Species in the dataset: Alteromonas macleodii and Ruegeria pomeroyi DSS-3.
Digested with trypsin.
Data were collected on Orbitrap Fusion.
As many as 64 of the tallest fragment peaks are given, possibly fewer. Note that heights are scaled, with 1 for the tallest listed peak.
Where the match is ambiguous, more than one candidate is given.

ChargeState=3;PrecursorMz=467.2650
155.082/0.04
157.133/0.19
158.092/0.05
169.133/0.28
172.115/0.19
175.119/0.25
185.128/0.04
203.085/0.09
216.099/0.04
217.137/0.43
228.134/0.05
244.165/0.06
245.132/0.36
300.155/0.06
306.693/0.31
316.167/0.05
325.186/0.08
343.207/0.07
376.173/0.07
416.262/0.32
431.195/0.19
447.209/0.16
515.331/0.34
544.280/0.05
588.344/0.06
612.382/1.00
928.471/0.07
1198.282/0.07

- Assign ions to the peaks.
  y1 +R = 175.119 | y3 +QL = 416.262 | y4 +V = 515.331 | y5 +P = 612.382 | y5++ = 306.693 | b2 +MI = 245.132 | b3 +M = 376.173 | b4 +A = 447.209 | y1-NH3 = 158.092 | a2 = 217.137 | int. AL-CO = 157.133 | int. AL = 185.128 | int. MA = 203.085 | int. VQ = 228.134 | int. ALD = 300.155 | int. IMA = 316.167 | int. PVQ = 325.186 | int. MALD = 431.195

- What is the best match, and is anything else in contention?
  MIMALDLPVQLR
Confidence in the match: very high, 99%

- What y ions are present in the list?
  y1, y3, y4 and y5.

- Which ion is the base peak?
  m/z 612.382 = y5; the last 5 residues (PVQLR), charge 1+.